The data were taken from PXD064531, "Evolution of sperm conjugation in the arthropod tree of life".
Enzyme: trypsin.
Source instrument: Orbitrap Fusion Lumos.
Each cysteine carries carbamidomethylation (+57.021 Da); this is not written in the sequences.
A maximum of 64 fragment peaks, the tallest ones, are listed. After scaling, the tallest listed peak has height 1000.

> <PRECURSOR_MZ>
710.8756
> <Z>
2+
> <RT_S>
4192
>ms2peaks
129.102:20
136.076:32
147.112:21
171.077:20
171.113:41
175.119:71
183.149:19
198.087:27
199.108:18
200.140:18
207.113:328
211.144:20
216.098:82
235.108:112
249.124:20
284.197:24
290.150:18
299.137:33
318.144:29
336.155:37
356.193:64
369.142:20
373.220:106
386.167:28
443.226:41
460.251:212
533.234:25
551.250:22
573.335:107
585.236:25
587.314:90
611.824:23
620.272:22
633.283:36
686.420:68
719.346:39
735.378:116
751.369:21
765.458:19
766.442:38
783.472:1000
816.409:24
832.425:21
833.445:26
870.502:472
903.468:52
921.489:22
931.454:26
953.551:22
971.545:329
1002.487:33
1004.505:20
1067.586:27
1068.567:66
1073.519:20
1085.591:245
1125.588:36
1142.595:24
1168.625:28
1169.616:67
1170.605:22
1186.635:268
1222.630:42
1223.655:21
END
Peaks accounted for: {"internal PT-CO": 171.113, "y1": 175.119, "internal PL-CO": 183.149, "internal TN-H2O": 198.087, "internal PT": 199.108, "a2": 207.113, "internal PL": 211.144, "internal TN": 216.098, "b2": 235.108, "internal FT": 249.124, "b3-H2O": 318.144, "b3": 336.155, "y3-NH3": 356.193, "y3": 373.220, "y4-NH3": 443.226, "y4": 460.251, "b5-H2O": 533.234, "b5": 551.250, "y5": 573.335, "b6-H2O": 620.272, "y6": 686.420, "y7-H2O": 765.458, "y7-NH3": 766.442, "y7": 783.472, "y8": 870.502, "y9": 971.545, "y10-H2O": 1067.586, "y10-NH3": 1068.567, "y10": 1085.591, "y11-H2O": 1168.625, "y11-NH3": 1169.616, "y11": 1186.635}
Peptide: SFTNTSPLLSPTR (confidence 99%)
Cleavages seen: 10 of 12
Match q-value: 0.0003
Protein: Malate dehydrogenase (g.23221, A0A1B6G8U9)
Residues: 137-149
Measured neutral mass: 1419.737 Da
Cleavage: one end was not made by the enzyme
Order not shown by the fragments: S1-F2, P11-T12